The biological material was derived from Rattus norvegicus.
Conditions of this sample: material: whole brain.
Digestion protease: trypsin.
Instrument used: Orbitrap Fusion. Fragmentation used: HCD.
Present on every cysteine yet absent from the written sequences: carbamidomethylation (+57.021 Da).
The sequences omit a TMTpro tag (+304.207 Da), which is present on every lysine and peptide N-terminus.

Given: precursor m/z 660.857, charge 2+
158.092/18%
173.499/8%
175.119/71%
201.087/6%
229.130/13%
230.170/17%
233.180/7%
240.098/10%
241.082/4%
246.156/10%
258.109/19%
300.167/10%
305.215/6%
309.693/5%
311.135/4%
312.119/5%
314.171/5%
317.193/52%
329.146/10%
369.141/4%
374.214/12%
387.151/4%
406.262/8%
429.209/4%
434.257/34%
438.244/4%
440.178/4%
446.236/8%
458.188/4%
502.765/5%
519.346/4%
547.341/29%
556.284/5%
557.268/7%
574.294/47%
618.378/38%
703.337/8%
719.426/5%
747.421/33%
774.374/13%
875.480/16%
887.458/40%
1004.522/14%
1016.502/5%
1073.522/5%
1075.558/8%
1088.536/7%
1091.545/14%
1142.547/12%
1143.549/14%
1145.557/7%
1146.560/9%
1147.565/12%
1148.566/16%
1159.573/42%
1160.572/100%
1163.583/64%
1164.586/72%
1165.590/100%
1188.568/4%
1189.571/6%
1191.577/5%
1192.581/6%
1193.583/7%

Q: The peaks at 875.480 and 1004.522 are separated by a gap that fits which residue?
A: The match is glutamate (E): gap 129.042, residue mass 129.043.

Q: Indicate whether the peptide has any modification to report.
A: No modification to report.

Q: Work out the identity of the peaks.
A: y1 (175.12), y2 (246.16), y3 (317.19), y4 (446.24), y5 (574.29), y6 (703.34), y7 (774.37), y8 (887.46), b1 (434.26), b2 (547.34), b3 (618.38), b4 (747.42), b5 (875.48), b6 (1004.52), b7 (1075.56), y1-NH3 (158.09), y2-NH3 (229.13), y3-NH3 (300.17), y4-NH3 (429.21), y5-H2O (556.28), y5-NH3 (557.27), a1 (406.26), a2 (519.35), a4 (719.43), int(AE) (201.09), int(EQ-H2O) (240.10), int(EQ) (258.11), int(AEQ-H2O) (311.14), int(LAE) (314.17), int(AEQ) (329.15), int(EQE-H2O) (369.14), int(EQE) (387.15), int(AEQE) (458.19), whole tag (305.22)

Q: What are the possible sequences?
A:
1. ELAEQEAAR (confidence 0.99)

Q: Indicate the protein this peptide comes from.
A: Plectin (Plec, P30427), residues 2103 to 2111.

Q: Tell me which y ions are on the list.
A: y1, y2, y3, y4, y5, y6, y7 and y8.

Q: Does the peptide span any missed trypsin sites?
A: None present.